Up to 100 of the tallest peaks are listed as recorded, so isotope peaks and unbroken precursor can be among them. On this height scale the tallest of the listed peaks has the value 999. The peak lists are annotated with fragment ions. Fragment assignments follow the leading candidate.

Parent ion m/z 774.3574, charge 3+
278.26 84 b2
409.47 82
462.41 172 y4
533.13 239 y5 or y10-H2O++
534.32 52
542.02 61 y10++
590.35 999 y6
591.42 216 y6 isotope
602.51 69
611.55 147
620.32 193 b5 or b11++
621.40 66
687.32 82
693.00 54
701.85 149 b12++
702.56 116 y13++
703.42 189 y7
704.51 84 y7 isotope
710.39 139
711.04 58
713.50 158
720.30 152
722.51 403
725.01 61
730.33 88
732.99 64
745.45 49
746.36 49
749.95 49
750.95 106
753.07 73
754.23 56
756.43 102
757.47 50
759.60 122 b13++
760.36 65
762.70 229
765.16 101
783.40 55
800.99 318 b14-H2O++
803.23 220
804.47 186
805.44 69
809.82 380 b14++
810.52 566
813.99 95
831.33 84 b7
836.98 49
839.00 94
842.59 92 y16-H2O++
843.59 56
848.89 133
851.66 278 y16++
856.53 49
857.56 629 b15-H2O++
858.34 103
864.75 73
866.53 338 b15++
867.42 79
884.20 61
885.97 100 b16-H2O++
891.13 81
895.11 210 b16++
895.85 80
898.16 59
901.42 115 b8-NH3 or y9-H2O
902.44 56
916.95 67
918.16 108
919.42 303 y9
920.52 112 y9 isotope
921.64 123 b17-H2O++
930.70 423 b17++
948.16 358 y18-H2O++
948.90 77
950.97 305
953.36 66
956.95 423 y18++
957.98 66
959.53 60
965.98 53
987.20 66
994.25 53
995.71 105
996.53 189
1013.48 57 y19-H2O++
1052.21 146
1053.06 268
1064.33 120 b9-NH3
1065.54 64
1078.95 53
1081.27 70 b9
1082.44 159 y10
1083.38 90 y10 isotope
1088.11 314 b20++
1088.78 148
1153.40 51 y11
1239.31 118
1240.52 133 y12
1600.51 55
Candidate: YNMPNPNSYSAYDTLGAMLAK (secure)
PTMs: none; Chemical formula: C102H153N25O33S2; Theoretical neutral mass: 2320.0504 Da; Share of listed intensity explained: 54%; Taxon: Bemisia tabaci; Precursor neutral mass: 2320.050 Da

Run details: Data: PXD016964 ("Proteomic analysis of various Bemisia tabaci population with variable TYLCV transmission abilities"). The sample originates from Bemisia tabaci. Recorded for this sample: material: whole adult insects; medium: cotton seedlings. Proteins were cut into peptides with trypsin. Spectrometer: LTQ Orbitrap Velos. The fragment scans are low resolution (about ±0.5 m/z).